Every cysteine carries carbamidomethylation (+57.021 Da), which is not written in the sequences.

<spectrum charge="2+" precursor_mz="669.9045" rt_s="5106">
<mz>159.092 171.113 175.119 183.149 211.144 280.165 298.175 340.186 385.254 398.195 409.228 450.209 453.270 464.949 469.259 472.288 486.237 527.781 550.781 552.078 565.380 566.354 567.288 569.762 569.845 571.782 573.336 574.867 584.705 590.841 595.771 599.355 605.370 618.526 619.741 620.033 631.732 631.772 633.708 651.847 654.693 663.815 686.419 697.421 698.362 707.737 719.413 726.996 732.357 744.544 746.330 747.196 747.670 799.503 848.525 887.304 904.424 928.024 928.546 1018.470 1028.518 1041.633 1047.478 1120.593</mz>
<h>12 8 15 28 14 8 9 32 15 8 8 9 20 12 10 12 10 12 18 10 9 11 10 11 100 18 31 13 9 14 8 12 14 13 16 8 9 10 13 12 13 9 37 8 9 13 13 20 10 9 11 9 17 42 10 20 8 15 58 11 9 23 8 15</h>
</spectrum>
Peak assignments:
- 175.119: y1 +R
- 385.254: y3 +PL
- 472.288: y4 +S
- 573.336: y5 +T
- 686.419: y6 +L
- 799.503: y7 +L
- 928.546: y8 +E
- 1041.633: y9 +L
- 569.845: y10(2+) +P
- 298.175: b3 +LSP
- 280.165: b3-18
- 340.186: internal PLE
- 453.270: internal PLEL
- 566.354: internal PLELL
Shortlist: {"LSPLELLTSPLR": "very strong, 99%"}
Modified residues: none; Chemical formula: C61H107N15O18; Error: +1.9 ppm; Explained intensity: 41%; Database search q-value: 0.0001; Organism: Toxoplasma gondii; Measured neutral mass: 1337.794 Da

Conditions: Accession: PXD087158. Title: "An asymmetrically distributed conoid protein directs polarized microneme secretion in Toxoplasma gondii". The sample under study is from Toxoplasma gondii ME49. Sample details: extract: streptavidin enrichment of biotinylated proteins, in-gel tryptic digest. The digesting enzyme was trypsin.